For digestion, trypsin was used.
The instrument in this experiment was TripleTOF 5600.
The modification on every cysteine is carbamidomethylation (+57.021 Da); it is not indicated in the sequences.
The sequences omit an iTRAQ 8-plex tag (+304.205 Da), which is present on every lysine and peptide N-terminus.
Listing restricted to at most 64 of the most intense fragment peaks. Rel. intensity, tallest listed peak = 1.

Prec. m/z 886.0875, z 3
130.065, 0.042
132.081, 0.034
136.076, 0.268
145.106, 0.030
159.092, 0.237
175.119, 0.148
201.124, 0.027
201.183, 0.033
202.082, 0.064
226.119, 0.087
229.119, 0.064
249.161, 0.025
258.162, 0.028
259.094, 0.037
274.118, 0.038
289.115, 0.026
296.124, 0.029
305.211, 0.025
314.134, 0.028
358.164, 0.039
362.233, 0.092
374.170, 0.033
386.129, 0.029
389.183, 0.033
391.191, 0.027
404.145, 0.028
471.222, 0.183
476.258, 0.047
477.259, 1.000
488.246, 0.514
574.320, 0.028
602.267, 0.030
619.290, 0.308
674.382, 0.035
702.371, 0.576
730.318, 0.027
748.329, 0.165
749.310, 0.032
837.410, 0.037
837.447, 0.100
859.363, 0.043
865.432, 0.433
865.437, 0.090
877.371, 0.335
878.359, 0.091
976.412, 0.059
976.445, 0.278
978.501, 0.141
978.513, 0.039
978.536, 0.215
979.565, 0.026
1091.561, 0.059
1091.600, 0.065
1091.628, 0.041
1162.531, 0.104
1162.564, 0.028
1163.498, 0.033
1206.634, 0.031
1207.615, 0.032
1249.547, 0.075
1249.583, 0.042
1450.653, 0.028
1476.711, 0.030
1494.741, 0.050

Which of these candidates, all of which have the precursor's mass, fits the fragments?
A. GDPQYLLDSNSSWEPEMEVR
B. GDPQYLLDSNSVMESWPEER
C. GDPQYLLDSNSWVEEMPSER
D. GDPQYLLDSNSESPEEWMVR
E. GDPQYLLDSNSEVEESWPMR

C; GDPQYLLDSNSWVEEMPSER. Matching the b and y ions to the spectrum gives 13 for A, 13 for B, 19 for C, 13 for D and 13 for E.

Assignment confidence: near certain, 99%
Peaks accounted for:
immonium Y	136.076
immonium W	159.092
y1	175.119
internal-LD-28	201.124
internal-SN	202.082
internal-PQ	226.119
internal-LD	229.119
internal-EE	259.094
internal-SW	274.118
internal-SNS	289.115
internal-PSE-18	296.124
intact tag	305.211
internal-PSE	314.134
b1	362.233
y3-17	374.170
internal-PQY	389.183
y3	391.191
internal-DSNS	404.145
y4-17	471.222
b2	477.259
y4	488.246
b3	574.320
y5-17	602.267
y5	619.290
a4	674.382
b4	702.371
y6-18	730.318
y6	748.329
y7-18	859.363
b5	865.437
y7	877.371
y8	976.445
b6	978.513
b7	1091.600
y9	1162.531
b8	1206.634
y10	1249.547
y12	1450.653
b11-18	1476.711
b11	1494.741